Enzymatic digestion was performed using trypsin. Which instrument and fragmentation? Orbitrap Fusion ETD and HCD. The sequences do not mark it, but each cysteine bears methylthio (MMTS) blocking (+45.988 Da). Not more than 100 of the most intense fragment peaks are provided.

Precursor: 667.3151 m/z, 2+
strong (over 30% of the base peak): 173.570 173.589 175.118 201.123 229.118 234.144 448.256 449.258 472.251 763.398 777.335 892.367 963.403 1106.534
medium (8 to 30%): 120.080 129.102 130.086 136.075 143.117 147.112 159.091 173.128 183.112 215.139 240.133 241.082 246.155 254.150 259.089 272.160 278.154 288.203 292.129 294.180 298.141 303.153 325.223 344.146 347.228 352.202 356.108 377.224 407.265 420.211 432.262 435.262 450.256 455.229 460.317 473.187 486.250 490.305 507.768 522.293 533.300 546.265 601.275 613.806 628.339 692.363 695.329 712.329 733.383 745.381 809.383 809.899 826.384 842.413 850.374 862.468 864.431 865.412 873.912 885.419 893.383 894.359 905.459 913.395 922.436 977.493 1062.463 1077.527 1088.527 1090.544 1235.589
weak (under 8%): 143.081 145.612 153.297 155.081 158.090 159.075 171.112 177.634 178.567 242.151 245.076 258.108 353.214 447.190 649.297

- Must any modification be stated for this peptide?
  No modifications to list.

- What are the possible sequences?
  * LGTVADCGVPEAR [99%]

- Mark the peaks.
  175.118 (y1), 246.155 (y2), 472.251 (y4), 628.339 (y6), 777.335 (y7), 892.367 (y8), 963.403 (y9), 1062.463 (y10), 171.112 (b2), 272.160 (b3), 158.090 (y1-NH3), 254.150 (b3-H2O), 353.214 (b4-H2O), 143.117 (a2)
Apparently also in the isolation window: VEEDVASDLVMK, 2+, precursor 667.83. Ions: 147.112 (y1), 229.118 (b2), 278.154 (y2), 377.224 (y3), 473.187 (b4), 490.305 (y4), 692.363 (y6), 763.398 (y7), 862.468 (y8), 977.493 (y9), 1106.534 (y10)